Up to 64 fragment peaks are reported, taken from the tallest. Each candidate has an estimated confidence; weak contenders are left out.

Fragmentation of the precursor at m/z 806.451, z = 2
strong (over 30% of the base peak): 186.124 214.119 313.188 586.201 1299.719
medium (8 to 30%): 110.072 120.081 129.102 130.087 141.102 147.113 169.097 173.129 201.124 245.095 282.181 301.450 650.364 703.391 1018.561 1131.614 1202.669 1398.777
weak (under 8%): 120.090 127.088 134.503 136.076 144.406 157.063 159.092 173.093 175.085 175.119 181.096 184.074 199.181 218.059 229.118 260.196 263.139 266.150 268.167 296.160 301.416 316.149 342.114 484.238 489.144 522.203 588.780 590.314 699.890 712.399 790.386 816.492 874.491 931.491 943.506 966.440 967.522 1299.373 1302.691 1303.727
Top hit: NVVPALSDILQESVK - confident, 99%
Formula: C71H122N18O24
Calculated mass: 1610.8879 Da
Share of listed intensity explained: 67%
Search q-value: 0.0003
Source protein: V-type proton ATPase subunit H (atp6v1h, B0R0V8)
Measured neutral mass: 1610.887 Da
Stretches of unproven order: N1-V2, Q11-V14
Fragment matches: 129.102 (y1-H2O) | 130.087 (y1-NH3) | 141.102 (internal-PA-CO) | 147.113 (y1) | 169.097 (internal-PA) | 173.129 (internal-LS-CO) | 186.124 (a2) | 201.124 (internal-LS) | 214.119 (b2) | 229.118 (internal-DI) | 268.167 (internal-VPA) | 282.181 (internal-PAL) | 296.160 (b3-NH3) | 313.188 (b3) | 316.149 (internal-LSD) | 484.238 (internal-PALSD) | 590.314 (y5) | 650.364 (y12²⁺) | 699.890 (y13²⁺) | 703.391 (y6) | 816.492 (y7) | 931.491 (y8) | 1018.561 (y9) | 1131.614 (y10) | 1202.669 (y11) | 1299.719 (y12) | 1398.777 (y13)

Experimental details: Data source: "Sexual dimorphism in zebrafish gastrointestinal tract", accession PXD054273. Sample source (organism): Danio rerio. The sample: material: gastrointestinal tract. Protein digestion was performed with trypsin. The mass spectrometer used was Q Exactive HF, with HCD as the fragmentation method.